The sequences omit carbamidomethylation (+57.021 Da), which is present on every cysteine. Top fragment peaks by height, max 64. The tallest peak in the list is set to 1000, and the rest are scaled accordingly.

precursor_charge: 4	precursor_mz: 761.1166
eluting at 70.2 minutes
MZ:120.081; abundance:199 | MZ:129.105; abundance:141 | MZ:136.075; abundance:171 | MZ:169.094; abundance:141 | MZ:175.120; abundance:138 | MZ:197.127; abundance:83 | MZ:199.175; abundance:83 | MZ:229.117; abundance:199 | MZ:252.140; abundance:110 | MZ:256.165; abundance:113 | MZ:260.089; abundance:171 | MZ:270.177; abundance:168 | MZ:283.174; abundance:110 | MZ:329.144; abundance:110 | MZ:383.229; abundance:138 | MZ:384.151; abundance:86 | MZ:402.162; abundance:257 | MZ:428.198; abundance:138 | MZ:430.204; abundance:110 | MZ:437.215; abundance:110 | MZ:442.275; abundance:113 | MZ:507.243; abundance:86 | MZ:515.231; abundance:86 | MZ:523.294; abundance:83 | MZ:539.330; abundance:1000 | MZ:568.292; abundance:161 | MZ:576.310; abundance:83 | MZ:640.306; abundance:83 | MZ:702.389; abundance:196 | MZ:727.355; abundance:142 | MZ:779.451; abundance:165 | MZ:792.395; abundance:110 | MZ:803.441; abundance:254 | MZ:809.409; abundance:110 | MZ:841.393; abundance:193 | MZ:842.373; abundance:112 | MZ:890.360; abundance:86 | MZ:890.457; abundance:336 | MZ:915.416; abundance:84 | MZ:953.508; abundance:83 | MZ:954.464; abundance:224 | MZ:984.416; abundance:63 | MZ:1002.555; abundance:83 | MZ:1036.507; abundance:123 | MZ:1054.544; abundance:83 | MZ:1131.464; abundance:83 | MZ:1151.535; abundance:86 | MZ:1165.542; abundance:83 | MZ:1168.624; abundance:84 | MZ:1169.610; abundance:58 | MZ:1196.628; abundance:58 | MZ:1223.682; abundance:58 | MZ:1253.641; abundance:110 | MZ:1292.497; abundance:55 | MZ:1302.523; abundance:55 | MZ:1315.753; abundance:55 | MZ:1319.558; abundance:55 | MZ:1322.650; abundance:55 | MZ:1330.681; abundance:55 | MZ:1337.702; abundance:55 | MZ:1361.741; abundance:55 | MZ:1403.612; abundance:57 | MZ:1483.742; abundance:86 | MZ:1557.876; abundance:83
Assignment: SGDAAIVEM(ox)IPGKPM(ox)CVESFSTYPPLGR
Certainty: 0.90
Modified residues: oxidation on M9 and oxidation on M15; Molecular formula: C132H209N33O43S3; Mass error: +0.9 ppm; Bonds covered: 9 of 27; Observed mass: 3040.437 Da; Residues the ladder does not order: S1-D3, I6-V17, E18-F20, P25-G27
Peak assignments: 120.081 (immonium F), 136.075 (immonium Y), 175.120 (y1), 256.165 (internal AAI), 260.089 (b3), 283.174 (internal PGK), 384.151 (b5-H2O), 402.162 (b5), 442.275 (y4), 539.330 (y5), 702.389 (y6), 803.441 (y7), 890.457 (y8), 1253.641 (y11)

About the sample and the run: The origin of the sample is Cyprinus carpio. Sample conditions: material: skin mucus; treatment: Ichthyophthirius multifiliis exposure by cohabitation; time: 1 day post-exposure; group: exposed 1 day. Digestion protease: trypsin. MS used: TripleTOF 5600.